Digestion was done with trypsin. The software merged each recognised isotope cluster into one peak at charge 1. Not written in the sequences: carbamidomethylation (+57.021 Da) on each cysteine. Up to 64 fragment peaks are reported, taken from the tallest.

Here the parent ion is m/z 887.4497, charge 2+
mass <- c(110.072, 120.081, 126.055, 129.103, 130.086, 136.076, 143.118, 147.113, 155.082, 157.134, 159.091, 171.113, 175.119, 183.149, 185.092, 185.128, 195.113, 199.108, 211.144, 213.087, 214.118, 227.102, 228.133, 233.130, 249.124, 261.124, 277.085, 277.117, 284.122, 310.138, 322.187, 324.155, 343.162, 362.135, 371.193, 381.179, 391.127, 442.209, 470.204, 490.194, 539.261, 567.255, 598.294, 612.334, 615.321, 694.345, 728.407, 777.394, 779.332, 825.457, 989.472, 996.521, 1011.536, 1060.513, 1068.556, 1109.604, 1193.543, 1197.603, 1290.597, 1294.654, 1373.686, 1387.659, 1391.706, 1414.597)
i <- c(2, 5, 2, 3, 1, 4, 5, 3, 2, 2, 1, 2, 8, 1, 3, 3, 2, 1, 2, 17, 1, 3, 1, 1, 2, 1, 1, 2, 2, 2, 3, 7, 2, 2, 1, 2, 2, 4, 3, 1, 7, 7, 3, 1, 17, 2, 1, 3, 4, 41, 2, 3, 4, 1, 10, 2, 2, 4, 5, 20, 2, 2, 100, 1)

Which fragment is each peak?
- a2, 143.118
- imm(W), 159.091
- b2, 171.113
- y1, 175.119
- int IP-CO, 183.149
- int PD-CO, 185.092
- int PP, 195.113
- int PE-CO, 199.108
- int IP, 211.144
- int PD, 213.087
- int PE, 227.102
- int PEG, 284.122
- int PDP, 310.138
- int PPE, 324.155
- int PPEG, 381.179
- int PEGW, 470.204
- int PPEGW, 567.255
- y5-NH3, 598.294
- y5, 615.321
- y6, 728.407
- y7, 825.457
- y8, 1011.536
- y9, 1068.556
- y10, 1197.603
- y11, 1294.654
- y12-H2O, 1373.686
- y12, 1391.706

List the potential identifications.
1) GIPDPPEGWPIPNQTR (almost certain, 99%)

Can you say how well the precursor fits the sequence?
Computed m/z 887.4496, giving +0.1 ppm error.